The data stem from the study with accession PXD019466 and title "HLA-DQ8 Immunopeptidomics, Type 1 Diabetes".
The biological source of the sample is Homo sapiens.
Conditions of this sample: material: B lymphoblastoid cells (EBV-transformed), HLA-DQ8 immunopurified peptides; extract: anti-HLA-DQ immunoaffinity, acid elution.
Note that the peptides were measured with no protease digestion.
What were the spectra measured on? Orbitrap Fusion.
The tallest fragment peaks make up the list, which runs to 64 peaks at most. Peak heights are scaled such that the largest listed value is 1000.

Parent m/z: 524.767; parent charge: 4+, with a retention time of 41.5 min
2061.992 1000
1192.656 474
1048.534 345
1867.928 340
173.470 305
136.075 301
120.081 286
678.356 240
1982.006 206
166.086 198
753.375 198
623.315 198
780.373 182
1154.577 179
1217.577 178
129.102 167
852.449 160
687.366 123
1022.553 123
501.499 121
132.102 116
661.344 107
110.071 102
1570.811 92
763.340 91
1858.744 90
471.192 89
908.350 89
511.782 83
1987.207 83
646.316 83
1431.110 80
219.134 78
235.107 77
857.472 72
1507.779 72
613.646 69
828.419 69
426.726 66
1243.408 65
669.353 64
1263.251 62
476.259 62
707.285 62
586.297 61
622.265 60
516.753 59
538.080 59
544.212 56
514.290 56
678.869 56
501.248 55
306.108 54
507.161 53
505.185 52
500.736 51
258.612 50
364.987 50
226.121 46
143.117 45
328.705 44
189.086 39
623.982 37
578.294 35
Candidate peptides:
#1 NPQTHYYAVAVVKKDTDF: high
Mods: none | Formula: C96H142N24O29 | Calculated monoisotopic mass: 2095.0375 Da | Matched intensity: 38% | Bond coverage: 10 of 17 | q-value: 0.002 | Source protein: Serotransferrin (TF, Q29443) | Residues: 108-125 | Measured neutral mass: 2095.039 Da
Fragment annotation:
2061.992 1000 = ?
1192.656 474 = y11
1048.534 345 = ?
1867.928 340 = y16-NH3
173.470 305 = ?
136.075 301 = immonium Y
120.081 286 = immonium F
678.356 240 = y12++
1982.006 206 = y17
166.086 198 = y1
753.375 198 = y6
623.315 198 = ?
780.373 182 = ?
1154.577 179 = ?
1217.577 178 = ?
129.102 167 = ?
852.449 160 = y7
687.366 123 = ?
1022.553 123 = y9
501.499 121 = ?
132.102 116 = ?
661.344 107 = y17+++
110.071 102 = immonium H
1570.811 92 = ?
763.340 91 = ?
1858.744 90 = ?
471.192 89 = ?
908.350 89 = ?
511.782 83 = y9++
1987.207 83 = ?
646.316 83 = ?
1431.110 80 = ?
219.134 78 = ?
235.107 77 = ?
857.472 72 = ?
1507.779 72 = ?
613.646 69 = ?
828.419 69 = y14++
426.726 66 = y7++
1243.408 65 = ?
669.353 64 = y12-H2O++
1263.251 62 = ?
476.259 62 = y8++
707.285 62 = ?
586.297 61 = y15+++
622.265 60 = ?
516.753 59 = ?
538.080 59 = ?
544.212 56 = ?
514.290 56 = ?
678.869 56 = ?
501.248 55 = ?
306.108 54 = ?
507.161 53 = ?
505.185 52 = ?
500.736 51 = ?
258.612 50 = ?
364.987 50 = ?
226.121 46 = ?
143.117 45 = ?
328.705 44 = ?
189.086 39 = ?
623.982 37 = ?
578.294 35 = ?